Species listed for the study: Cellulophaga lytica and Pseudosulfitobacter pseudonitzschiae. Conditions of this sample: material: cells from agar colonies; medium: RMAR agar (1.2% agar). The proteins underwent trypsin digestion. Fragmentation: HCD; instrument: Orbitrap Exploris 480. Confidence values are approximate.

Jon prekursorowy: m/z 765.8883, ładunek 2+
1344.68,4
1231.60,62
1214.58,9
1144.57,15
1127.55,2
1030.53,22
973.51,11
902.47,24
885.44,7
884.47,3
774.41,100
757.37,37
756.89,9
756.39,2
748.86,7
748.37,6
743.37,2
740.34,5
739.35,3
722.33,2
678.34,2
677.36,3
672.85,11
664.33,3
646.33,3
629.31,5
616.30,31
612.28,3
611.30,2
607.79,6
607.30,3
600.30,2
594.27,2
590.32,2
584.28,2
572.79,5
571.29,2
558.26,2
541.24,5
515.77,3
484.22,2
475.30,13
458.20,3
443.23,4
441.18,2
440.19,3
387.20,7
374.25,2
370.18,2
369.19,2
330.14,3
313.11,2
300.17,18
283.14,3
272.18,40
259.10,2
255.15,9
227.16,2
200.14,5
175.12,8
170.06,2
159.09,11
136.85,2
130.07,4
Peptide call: WLSNGAQPSDTAKR
Confidence in the match: 99%
Modifications: none
Formula: C65H103N21O22
Precursor mass error: +2.2 ppm
Bonds covered: 12 of 13
Protein match: Small ribosomal subunit protein bS16 (rpsP, F0RAW8)
Position in protein: 59-72
Measured neutral mass: 1529.762 Da
Stretches of unproven order: A12-K13
Matched peaks: 159.09 imm W; 175.12 y1; 259.10 internal-SNG; 272.18 a2; 300.17 b2; 330.14 internal-SNGA; 369.19 b3-H2O; 374.25 y3; 387.20 b3; 443.23 y8-NH3++; 475.30 y4; 484.22 b4-NH3; 515.77 y10++; 541.24 b5-NH3; 558.26 b5; 572.79 y11++; 590.32 y5; 600.30 internal-PSDTAK; 607.30 y12-H2O++; 607.79 y12-NH3++; 611.30 b6-H2O; 612.28 b6-NH3; 616.30 y12++; 629.31 b6; 664.33 y13-NH3++; 672.85 y13++; 677.36 y6; 739.35 b7-H2O; 740.34 b7-NH3; 756.89 parent-H2O++; 774.41 y7; 884.47 y8-H2O; 885.44 y8-NH3; 902.47 y8; 973.51 y9; 1030.53 y10; 1127.55 y11-NH3; 1144.57 y11; 1214.58 y12-NH3; 1231.60 y12; 1344.68 y13